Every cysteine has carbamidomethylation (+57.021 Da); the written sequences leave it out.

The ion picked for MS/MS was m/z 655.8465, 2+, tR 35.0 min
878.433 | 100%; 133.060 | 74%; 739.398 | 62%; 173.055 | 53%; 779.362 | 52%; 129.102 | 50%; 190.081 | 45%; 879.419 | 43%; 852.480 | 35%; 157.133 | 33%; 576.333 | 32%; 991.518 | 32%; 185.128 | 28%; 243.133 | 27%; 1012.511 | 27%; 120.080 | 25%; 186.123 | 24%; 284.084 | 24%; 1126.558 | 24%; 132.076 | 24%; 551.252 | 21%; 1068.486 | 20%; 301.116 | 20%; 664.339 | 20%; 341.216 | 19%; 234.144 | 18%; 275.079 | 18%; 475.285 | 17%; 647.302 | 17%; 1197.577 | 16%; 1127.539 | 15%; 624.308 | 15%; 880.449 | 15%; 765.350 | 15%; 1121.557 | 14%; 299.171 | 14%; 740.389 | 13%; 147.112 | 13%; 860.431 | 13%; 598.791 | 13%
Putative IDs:
#1 LANCLYTGALSK [0.90]
Molecular formula: C57H95N15O18S
Mass error: +6.4 ppm
Share of listed intensity explained: 31%
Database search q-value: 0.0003
Observed mass: 1309.678 Da
Residues whose order the peaks leave open: L1-A2, G8-L10
Peak assignments:
878.433 | 100% unassigned; 133.060 | 74% unassigned; 739.398 | 62% y7; 173.055 | 53% unassigned; 779.362 | 52% unassigned; 129.102 | 50% y1-H2O; 190.081 | 45% unassigned; 879.419 | 43% unassigned; 852.480 | 35% y8; 157.133 | 33% a2; 576.333 | 32% y6; 991.518 | 32% unassigned; 185.128 | 28% b2; 243.133 | 27% unassigned; 1012.511 | 27% y9; 120.080 | 25% unassigned; 186.123 | 24% unassigned; 284.084 | 24% unassigned; 1126.558 | 24% y10; 132.076 | 24% unassigned; 551.252 | 21% unassigned; 1068.486 | 20% unassigned; 301.116 | 20% unassigned; 664.339 | 20% unassigned; 341.216 | 19% unassigned; 234.144 | 18% y2; 275.079 | 18% unassigned; 475.285 | 17% y5; 647.302 | 17% unassigned; 1197.577 | 16% unassigned; 1127.539 | 15% unassigned; 624.308 | 15% unassigned; 880.449 | 15% unassigned; 765.350 | 15% unassigned; 1121.557 | 14% unassigned; 299.171 | 14% b3; 740.389 | 13% unassigned; 147.112 | 13% y1; 860.431 | 13% unassigned; 598.791 | 13% unassigned

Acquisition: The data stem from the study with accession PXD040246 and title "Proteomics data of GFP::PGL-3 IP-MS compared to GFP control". Sample organism: Caenorhabditis elegans. Protease for the digest: trypsin. Fragmentation was carried out by HCD, with Orbitrap Exploris 480 as the instrument.